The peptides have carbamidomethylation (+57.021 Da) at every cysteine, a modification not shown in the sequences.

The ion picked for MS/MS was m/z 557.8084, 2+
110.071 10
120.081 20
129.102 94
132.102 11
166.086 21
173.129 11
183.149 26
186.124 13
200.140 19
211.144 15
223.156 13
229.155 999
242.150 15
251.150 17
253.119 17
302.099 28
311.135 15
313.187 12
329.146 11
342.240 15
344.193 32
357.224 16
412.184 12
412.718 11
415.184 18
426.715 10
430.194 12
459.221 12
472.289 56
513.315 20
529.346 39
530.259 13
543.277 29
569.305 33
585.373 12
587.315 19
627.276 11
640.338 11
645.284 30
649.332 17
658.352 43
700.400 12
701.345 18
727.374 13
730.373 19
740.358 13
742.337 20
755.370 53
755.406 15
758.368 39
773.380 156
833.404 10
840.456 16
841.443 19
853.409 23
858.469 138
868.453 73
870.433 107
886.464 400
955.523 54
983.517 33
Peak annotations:
ion	m/z
y1	132.102
y2	229.155
y3	342.240
b2	186.124
b4	344.193
b5	472.289
b6	587.315
b7	658.352
b8	773.380
b9	886.464
b10	983.517
y2-H2O	211.144
b6-H2O	569.305
b7-H2O	640.338
b8-H2O	755.370
b9-H2O	868.453
a9	858.469
a10	955.523
int(AK)	200.140
int(DAD)	302.099
int(DADL)	415.184
int(KDAD)	430.194
Candidate: KGSAKDADLPL
Conf.: high
Other candidates: -
PTMs: none | Calculated monoisotopic mass: 1113.6030 Da | Mass error: -0.7 ppm | Share of listed intensity explained: 73% | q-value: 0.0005 | Protein match: Galectin (lec-5, G5EFI4) | Position in protein: 75-85 | Species: Caenorhabditis elegans | Neutral mass: 1113.602 Da | Termini: one end was not made by the enzyme

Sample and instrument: The sample was sourced from Caenorhabditis elegans. Conditions of this sample: strain: syp-4::ha(ie29); gfp::cosa-1(meIs8); genotype: HA-tagged SYP-4, GFP-tagged COSA-1; material: meiotic nuclei from germline; time: young adult (48 hours after L1); medium: peptone-enriched nematode growth medium with E. coli OP50; treatment: bait: anti-HA antibody (SYP-4::HA); extract: anti-HA immunoprecipitation, in-gel digestion. The digesting enzyme was chymotrypsin.